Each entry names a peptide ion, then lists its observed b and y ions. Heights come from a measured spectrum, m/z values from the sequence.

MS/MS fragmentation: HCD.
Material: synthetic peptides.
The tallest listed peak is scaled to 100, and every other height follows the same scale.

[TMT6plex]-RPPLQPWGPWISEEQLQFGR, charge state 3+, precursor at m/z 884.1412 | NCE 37
m=175.119 i=17 (y1)
m=232.140 i=12 (y2)
m=290.692 i=4 (b3++)
m=347.234 i=10 (b4++)
m=379.209 i=21 (y3)
m=386.271 i=58 (b1)
m=411.263 i=81 (b5++)
m=459.790 i=71 (b6++)
m=507.267 i=20 (y4)
m=552.829 i=34 (b7++)
m=581.340 i=80 (b8++)
m=620.352 i=21 (y5)
m=629.867 i=30 (b9++)
m=693.461 i=15 (b4)
m=722.906 i=52 (b10++)
m=745.375 i=5 (y12++)
m=748.410 i=28 (y6)
m=779.448 i=17 (b11++)
m=821.519 i=53 (b5)
m=822.964 i=6 (b12++)
m=877.453 i=30 (y7)
m=887.486 i=6 (b13++)
m=915.452 i=2 (y15++)
m=918.572 i=3 (b6)
m=952.007 i=7 (b14++)
m=1006.495 i=21 (y8)
m=1016.036 i=5 (b15++)
m=1072.578 i=2 (b16++)
m=1093.527 i=100 (y9)
m=1104.652 i=13 (b7)
m=1133.076 i=6 (y19++)
m=1161.673 i=26 (b8)
m=1206.611 i=36 (y10)
m=1392.691 i=12 (y11)
m=1444.805 i=3 (b10)
m=1489.743 i=12 (y12)
m=1546.765 i=16 (y13)
m=1829.897 i=2 (y15)

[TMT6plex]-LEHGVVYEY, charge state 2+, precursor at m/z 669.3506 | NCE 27
m=182.081 i=3 (y1)
m=311.124 i=5 (y2)
m=333.692 i=26 (b4++)
m=383.226 i=64 (b5++)
m=432.761 i=100 (b6++)
m=472.297 i=4 (b2)
m=474.187 i=8 (y3)
m=514.292 i=32 (b7++)
m=573.255 i=2 (y4)
m=578.814 i=66 (b8++)
m=609.356 i=8 (b3)
m=666.377 i=9 (b4)
m=765.446 i=27 (b5)
m=864.514 i=31 (b6)
m=1027.577 i=8 (b7)
m=1156.620 i=2 (b8)

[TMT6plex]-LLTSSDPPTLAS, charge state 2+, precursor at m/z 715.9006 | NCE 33
m=177.087 i=2 (y2)
m=343.254 i=4 (b1)
m=456.338 i=6 (b2)
m=488.271 i=2 (y5)
m=557.386 i=5 (b3)
m=585.324 i=13 (y6)
m=644.418 i=4 (b4)
m=731.450 i=6 (b5)
m=846.477 i=100 (b6)
m=943.530 i=5 (b7)
m=1141.630 i=5 (b9)

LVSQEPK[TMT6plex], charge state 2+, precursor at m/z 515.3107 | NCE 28
m=213.160 i=16 (b2)
m=300.192 i=3 (b3)
m=365.718 i=4 (y4++)
m=376.276 i=5 (y1)
m=409.234 i=15 (y5++)
m=428.250 i=4 (b4)
m=458.769 i=2 (y6++)
m=473.328 i=100 (y2)
m=557.293 i=14 (b5)
m=602.371 i=22 (y3)
m=730.430 i=4 (y4)
m=817.462 i=22 (y5)

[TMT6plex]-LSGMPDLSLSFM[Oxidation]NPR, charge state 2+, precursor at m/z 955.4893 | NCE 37
m=175.119 i=12 (y1)
m=272.172 i=31 (y2)
m=343.254 i=71 (b1)
m=386.215 i=12 (y3)
m=430.286 i=35 (b2)
m=487.308 i=72 (b3)
m=618.348 i=100 (b4)
m=715.401 i=2 (b5)
m=767.350 i=2 (y6)
m=830.428 i=79 (b6)
m=880.435 i=2 (y7)
m=943.512 i=17 (b7)
m=967.467 i=3 (y8)
m=1030.544 i=24 (b8)
m=1080.551 i=12 (y9)
m=1143.628 i=14 (b9)
m=1195.578 i=3 (y10)
m=1230.660 i=13 (b10)
m=1292.630 i=12 (y11)
m=1377.729 i=5 (b11)
m=1567.724 i=5 (y14)
m=1638.807 i=2 (b13)

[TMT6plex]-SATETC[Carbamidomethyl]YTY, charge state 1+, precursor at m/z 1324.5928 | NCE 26
m=317.202 i=11 (b1)
m=388.239 i=18 (b2)
m=489.287 i=13 (b3)
m=618.330 i=57 (b4)
m=719.377 i=50 (b5)
m=879.408 i=66 (b6)
m=937.361 i=4 (y7)
m=1042.471 i=81 (b7)
m=1143.519 i=100 (b8)

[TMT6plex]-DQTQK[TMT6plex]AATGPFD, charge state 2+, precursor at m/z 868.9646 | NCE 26
m=281.113 i=4 (y2)
m=345.197 i=44 (b1)
m=378.166 i=34 (y3)
m=435.187 i=19 (y4)
m=473.256 i=10 (b2)
m=536.235 i=17 (y5)
m=565.832 i=35 (b6++)
m=574.303 i=10 (b3)
m=601.351 i=71 (b7++)
m=607.272 i=7 (y6)
m=651.875 i=100 (b8++)
m=678.309 i=5 (y7)
m=680.385 i=76 (b9++)
m=702.362 i=12 (b4)
m=728.912 i=11 (b10++)
m=802.446 i=83 (b11++)
m=1035.567 i=6 (y8)
m=1059.620 i=10 (b5)
m=1130.657 i=14 (b6)
m=1201.694 i=20 (b7)
m=1264.673 i=4 (y10)
m=1302.742 i=6 (b8)
m=1359.763 i=8 (b9)
m=1392.732 i=7 (y11)

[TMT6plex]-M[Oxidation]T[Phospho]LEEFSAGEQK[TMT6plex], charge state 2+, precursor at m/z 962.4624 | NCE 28
m=376.276 i=66 (y1)
m=377.206 i=41 (b1)
m=504.334 i=53 (y2)
m=558.220 i=34 (b2)
m=633.377 i=15 (y3)
m=671.304 i=9 (b3)
m=690.398 i=48 (y4)
m=761.435 i=38 (y5)
m=800.346 i=28 (b4)
m=848.468 i=54 (y6)
m=929.389 i=22 (b5)
m=995.536 i=54 (y7)
m=1076.457 i=9 (b6)
m=1124.578 i=56 (y8)
m=1253.621 i=58 (y9)
m=1366.705 i=100 (y10)
m=1548.649 i=9 (b11)

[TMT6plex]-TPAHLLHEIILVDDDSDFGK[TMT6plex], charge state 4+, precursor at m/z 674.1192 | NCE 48
m=290.686 i=1 (y3++)
m=318.687 i=40 (b4++)
m=331.218 i=15 (b1)
m=333.869 i=2 (b7+++)
m=375.229 i=37 (b5++)
m=376.276 i=21 (y1)
m=376.884 i=3 (b8+++)
m=414.578 i=2 (b9+++)
m=431.771 i=17 (b6++)
m=433.297 i=100 (y2)
m=499.308 i=19 (b3)
m=500.301 i=38 (b7++)
m=564.822 i=84 (b8++)
m=580.366 i=27 (y3)
m=621.364 i=24 (b9++)
m=636.367 i=28 (b4)
m=677.906 i=5 (b10++)
m=695.393 i=7 (y4)
m=749.451 i=22 (b5)
m=782.425 i=2 (y5)
m=862.535 i=27 (b6)

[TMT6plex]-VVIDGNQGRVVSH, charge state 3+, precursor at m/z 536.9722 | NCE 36
m=156.077 i=100 (y1)
m=243.109 i=11 (y2)
m=329.239 i=14 (b1)
m=342.177 i=2 (y3)
m=391.717 i=1 (y7++)
m=428.307 i=16 (b2)
m=477.249 i=5 (y9++)
m=541.391 i=7 (b3)
m=584.835 i=9 (b9++)
m=634.370 i=12 (b10++)
m=654.368 i=6 (y6)
m=656.418 i=18 (b4)
m=683.904 i=15 (b11++)
m=727.420 i=21 (b12++)
m=782.427 i=3 (y7)
m=827.482 i=4 (b6)
m=953.491 i=2 (y9)
m=1068.518 i=3 (y10)

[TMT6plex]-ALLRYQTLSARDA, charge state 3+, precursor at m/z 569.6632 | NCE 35
m=205.082 i=33 (y2)
m=301.207 i=33 (b1)
m=342.242 i=67 (b4++)
m=414.291 i=83 (b2)
m=487.803 i=17 (b6++)
m=519.252 i=83 (y5)
m=527.375 i=50 (b3)
m=538.327 i=50 (b7++)
m=594.869 i=50 (b8++)
m=632.336 i=67 (y6)
m=638.385 i=100 (b9++)
m=647.349 i=17 (y11++)
m=673.903 i=50 (b10++)
m=703.891 i=33 (y12++)
m=733.384 i=83 (y7)
m=861.442 i=33 (y8)
m=1024.506 i=33 (y9)